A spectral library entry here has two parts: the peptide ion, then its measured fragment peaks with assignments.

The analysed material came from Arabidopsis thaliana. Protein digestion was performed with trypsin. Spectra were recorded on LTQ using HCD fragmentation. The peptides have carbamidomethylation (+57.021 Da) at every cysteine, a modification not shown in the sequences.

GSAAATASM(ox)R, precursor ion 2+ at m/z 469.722
101.071 | 0.032
102.055 | 0.040
110.071 | 0.100
115.087 | 0.052
120.081 | 0.045
129.102 | 0.113
130.086 | 0.029
131.081 | 0.029
133.043 | 0.073
136.076 | 0.087
143.081 | 0.033
145.060 | 0.026 b2
147.112 | 0.079
156.077 | 0.064
158.091 | 0.042 y1-17
159.076 | 0.041
173.091 | 0.030
175.119 | 0.491 y1
177.101 | 0.057
177.123 | 0.108
187.144 | 0.055
198.087 | 0.150 b3-18
211.143 | 0.035
216.098 | 0.099 b3
225.097 | 0.043
226.154 | 0.131
227.101 | 0.072
229.092 | 0.026
236.138 | 0.026
243.108 | 0.032
244.129 | 0.112 internal AAT
258.155 | 0.027 y2-64
260.196 | 0.053
267.121 | 0.035
269.122 | 0.033 b4-18
287.133 | 0.048 b4
289.095 | 0.066
292.165 | 0.043
293.111 | 0.042
295.114 | 0.061
313.149 | 0.029
323.169 | 0.038
337.186 | 0.098
338.185 | 0.030
341.144 | 0.186
356.137 | 0.037
365.180 | 0.045
406.204 | 0.043
407.191 | 0.419
412.696 | 0.036
416.225 | 0.028 y4-64
424.219 | 0.077
434.197 | 0.234
435.194 | 0.074
451.223 | 0.068
452.212 | 1.000
480.221 | 0.047 y4
517.272 | 0.069 y5-64
581.274 | 0.086 y5
588.310 | 0.070 y6-64
652.304 | 0.088 y6
659.348 | 0.034 y7-64
723.342 | 0.033 y7
725.329 | 0.034
Certainty: very strong, 99%

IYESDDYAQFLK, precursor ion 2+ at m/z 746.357
101.071 | 0.100 imm. Q
102.055 | 0.099 imm. E
110.071 | 0.081
120.081 | 0.336 imm. F
129.066 | 0.064
129.102 | 0.147 y1-18
130.086 | 0.085 y1-17
136.075 | 0.949 imm. Y
147.113 | 0.197 y1
159.091 | 0.184
171.113 | 0.055
173.092 | 0.083
175.119 | 0.137
182.081 | 0.095
187.107 | 0.193
199.180 | 0.093
201.123 | 0.060
202.082 | 0.094
214.154 | 0.069
215.102 | 0.116
240.097 | 0.056
242.149 | 0.073
243.133 | 0.059
246.180 | 0.055
249.159 | 1.000 a2
257.124 | 0.096
258.106 | 0.076
260.196 | 0.066 y2
265.118 | 0.142 internal YE-28
277.154 | 0.343 b2
293.112 | 0.154 internal YE
298.140 | 0.106
319.138 | 0.058
407.265 | 0.129 y3
431.262 | 0.148
535.326 | 0.073 y4
539.331 | 0.105
544.346 | 0.139
551.255 | 0.061
606.361 | 0.097 y5
664.344 | 0.075
691.414 | 0.182
701.822 | 0.058
737.320 | 0.117
737.815 | 0.117
769.426 | 0.080 y6
779.367 | 0.070
813.448 | 0.065
819.472 | 0.075
878.435 | 0.138
884.455 | 0.085 y7
916.492 | 0.061
917.417 | 0.116
918.424 | 0.175
919.440 | 0.102
991.518 | 0.055
999.470 | 0.068 y8
1017.486 | 0.062
1086.508 | 0.264 y9
1103.539 | 0.088
1104.525 | 0.105
1197.538 | 0.065 y10-18
1215.550 | 0.258 y10
1378.623 | 0.074 y11
Certainty: very strong, 99%